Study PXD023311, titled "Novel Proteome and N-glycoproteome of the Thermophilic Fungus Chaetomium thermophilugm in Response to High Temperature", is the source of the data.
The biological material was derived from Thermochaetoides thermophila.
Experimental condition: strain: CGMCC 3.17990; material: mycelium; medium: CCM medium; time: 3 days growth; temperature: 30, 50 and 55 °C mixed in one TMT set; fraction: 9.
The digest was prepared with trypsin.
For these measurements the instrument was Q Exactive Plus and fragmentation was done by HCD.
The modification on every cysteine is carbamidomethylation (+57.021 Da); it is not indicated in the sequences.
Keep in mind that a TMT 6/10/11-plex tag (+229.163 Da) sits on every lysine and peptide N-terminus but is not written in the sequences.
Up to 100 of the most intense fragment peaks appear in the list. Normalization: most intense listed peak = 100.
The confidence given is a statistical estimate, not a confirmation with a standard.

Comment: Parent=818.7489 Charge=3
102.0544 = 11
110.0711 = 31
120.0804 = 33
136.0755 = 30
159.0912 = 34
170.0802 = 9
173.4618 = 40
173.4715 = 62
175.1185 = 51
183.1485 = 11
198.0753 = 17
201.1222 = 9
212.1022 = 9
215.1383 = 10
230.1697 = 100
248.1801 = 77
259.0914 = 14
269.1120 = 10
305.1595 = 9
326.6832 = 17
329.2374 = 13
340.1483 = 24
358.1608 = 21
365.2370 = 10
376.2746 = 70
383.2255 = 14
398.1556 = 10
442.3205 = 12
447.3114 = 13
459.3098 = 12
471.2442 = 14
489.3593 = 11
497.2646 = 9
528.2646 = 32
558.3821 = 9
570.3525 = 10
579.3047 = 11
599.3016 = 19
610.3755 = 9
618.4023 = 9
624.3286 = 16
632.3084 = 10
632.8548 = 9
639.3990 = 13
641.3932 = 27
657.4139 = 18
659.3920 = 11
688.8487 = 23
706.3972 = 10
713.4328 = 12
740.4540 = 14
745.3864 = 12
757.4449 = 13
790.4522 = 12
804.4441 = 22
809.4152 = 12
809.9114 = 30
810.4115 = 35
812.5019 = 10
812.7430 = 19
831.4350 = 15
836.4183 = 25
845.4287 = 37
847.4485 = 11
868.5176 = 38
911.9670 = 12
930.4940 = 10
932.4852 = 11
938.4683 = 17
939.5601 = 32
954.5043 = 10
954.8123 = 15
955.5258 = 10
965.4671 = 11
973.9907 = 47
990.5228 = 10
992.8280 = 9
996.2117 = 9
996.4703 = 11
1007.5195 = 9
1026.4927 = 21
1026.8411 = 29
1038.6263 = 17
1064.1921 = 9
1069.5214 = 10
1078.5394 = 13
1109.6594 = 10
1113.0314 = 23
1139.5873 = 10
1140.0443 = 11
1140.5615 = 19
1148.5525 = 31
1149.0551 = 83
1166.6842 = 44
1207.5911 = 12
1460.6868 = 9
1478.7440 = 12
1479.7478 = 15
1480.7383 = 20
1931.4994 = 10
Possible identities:
* SGEEEKEELEAWAWFR [0.99]
Elemental formula: C106[13C]8H166N24[15N]2O34
Cleavages seen: 11 of 15
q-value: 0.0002
Neutral mass: 2453.225 Da
Order not shown by the fragments: G2-E4, K6-E7, W14-F15
Interpreted peaks:
102.0544	Imm-E
120.0804	Imm-F
159.0912	Imm-W
175.1185	y1
230.1697	whole tag
305.1595	y2-NH3
579.3047	y4
624.3286	b7^2
632.3084	b4
688.8487	b8^2
745.3864	b9^2
809.9114	b10^2
810.4115	b10^2+i
812.7430	parent-H2O^3
836.4183	y6
845.4287	b11^2
847.4485	y11^2
911.9670	y12^2
938.4683	b12^2
965.4671	y7
973.9907	b13^2
1069.5214	y15^2
1078.5394	y8
1140.5615	b15^2
1207.5911	y9